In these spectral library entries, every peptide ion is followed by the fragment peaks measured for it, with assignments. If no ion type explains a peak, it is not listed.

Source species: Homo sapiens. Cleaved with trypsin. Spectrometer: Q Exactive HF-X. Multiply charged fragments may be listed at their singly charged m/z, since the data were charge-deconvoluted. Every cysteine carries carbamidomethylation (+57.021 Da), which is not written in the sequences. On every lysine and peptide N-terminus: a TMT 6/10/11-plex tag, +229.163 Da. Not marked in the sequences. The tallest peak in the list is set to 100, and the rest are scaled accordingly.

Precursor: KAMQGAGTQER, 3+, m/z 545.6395
Peak: 101.071 / 4.94 imm. Q; Peak: 102.055 / 1.61 imm. E; Peak: 112.087 / 4.69 imm. R-17; Peak: 157.108 / 1.23 y1-18; Peak: 158.092 / 7.76 y1-17; Peak: 175.119 / 32.13 y1
Peak: 230.170 / 47.05 intact tag; Peak: 287.135 / 2.21 y2-17; Peak: 304.161 / 1.97 y2; Peak: 587.427 / 5.17 b1; Peak: 590.288 / 1.75 y5; Peak: 630.470 / 7.29 a2
Peak: 658.465 / 7.14 b2; Peak: 718.347 / 7.64 y7; Peak: 730.896 / 1.48 b10^2; Peak: 761.510 / 6.23 a3; Peak: 789.505 / 6.72 b3; Peak: 846.403 / 5.26 y8
Peak: 889.568 / 6.18 a4; Peak: 917.566 / 6.35 b4; Peak: 974.585 / 7.75 b5; Peak: 977.445 / 2.70 y9; Peak: 1017.627 / 5.18 a6; Peak: 1045.622 / 6.77 b6
Peak: 1048.483 / 5.30 y10; Peak: 1102.645 / 12.79 b7; Peak: 1175.696 / 6.24 a8; Peak: 1185.683 / 4.53 b8-18; Peak: 1203.692 / 7.35 b8; Peak: 1313.736 / 1.56 b9-18
Peak: 1331.750 / 3.73 b9; Peak: 1634.905 / 100.00 precursor
Chance of being right: 99%

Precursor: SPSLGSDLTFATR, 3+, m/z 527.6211
Peak: 112.087 / 2.51 imm. R-17; Peak: 120.081 / 18.44 imm. F; Peak: 157.108 / 2.28 y1-18; Peak: 158.092 / 11.60 y1-17; Peak: 175.119 / 30.25 y1; Peak: 230.170 / 100.00 intact tag
Peak: 259.140 / 12.55 y2-17; Peak: 276.166 / 6.00 y2; Peak: 289.207 / 6.73 a1; Peak: 317.202 / 30.92 b1; Peak: 320.160 / 3.43 TFA internal; Peak: 330.176 / 3.52 y3-17
Peak: 347.203 / 20.93 y3; Peak: 473.292 / 16.96 a3; Peak: 477.244 / 3.95 y4-17; Peak: 483.276 / 24.29 b3-18; Peak: 494.272 / 33.51 y4; Peak: 501.287 / 64.45 b3
Peak: 586.376 / 13.63 a4; Peak: 595.319 / 50.87 y5; Peak: 614.370 / 19.88 b4; Peak: 671.393 / 13.12 b5; Peak: 690.390 / 2.90 y6-18; Peak: 708.402 / 14.63 y6
Peak: 740.413 / 3.35 b6-18; Peak: 823.430 / 8.26 y7; Peak: 855.440 / 4.41 b7-18; Peak: 873.451 / 35.05 b7; Peak: 949.471 / 3.65 y9-18; Peak: 967.485 / 6.54 y9
Chance of being right: 99%

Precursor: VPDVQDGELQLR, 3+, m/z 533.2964
Peak: 101.071 / 9.48 imm. Q; Peak: 102.055 / 3.05 imm. E; Peak: 158.093 / 4.38 y1-17; Peak: 173.056 / 1.52 DG internal; Peak: 175.119 / 15.75 y1; Peak: 187.071 / 4.97 GE internal
Peak: 213.087 / 2.40 PD internal; Peak: 228.134 / 1.10 VQ internal; Peak: 230.170 / 16.66 intact tag; Peak: 242.150 / 4.69 LQ internal; Peak: 244.093 / 2.55 QD internal; Peak: 271.177 / 3.54 y2-17
Peak: 284.088 / 1.82 DGE-18 internal; Peak: 288.203 / 6.80 y2; Peak: 300.156 / 1.78 GEL internal; Peak: 301.244 / 10.61 a1; Peak: 302.098 / 5.69 DGE internal; Peak: 329.239 / 35.03 b1
Peak: 399.235 / 3.52 y3-17; Peak: 415.182 / 1.29 DGEL internal; Peak: 416.262 / 8.89 y3; Peak: 529.346 / 17.54 y4; Peak: 541.319 / 100.00 b3; Peak: 612.392 / 2.11 a4
Peak: 640.387 / 13.00 b4; Peak: 658.389 / 4.00 y5; Peak: 715.410 / 23.29 y6; Peak: 768.446 / 1.21 b5; Peak: 812.426 / 1.49 y7-18; Peak: 813.412 / 1.34 y7-17
Peak: 830.438 / 22.11 y7; Peak: 923.459 / 1.90 b7-17; Peak: 940.486 / 3.85 b7; Peak: 941.470 / 6.64 y8-17; Peak: 958.497 / 2.80 y8
Chance of being right: 99%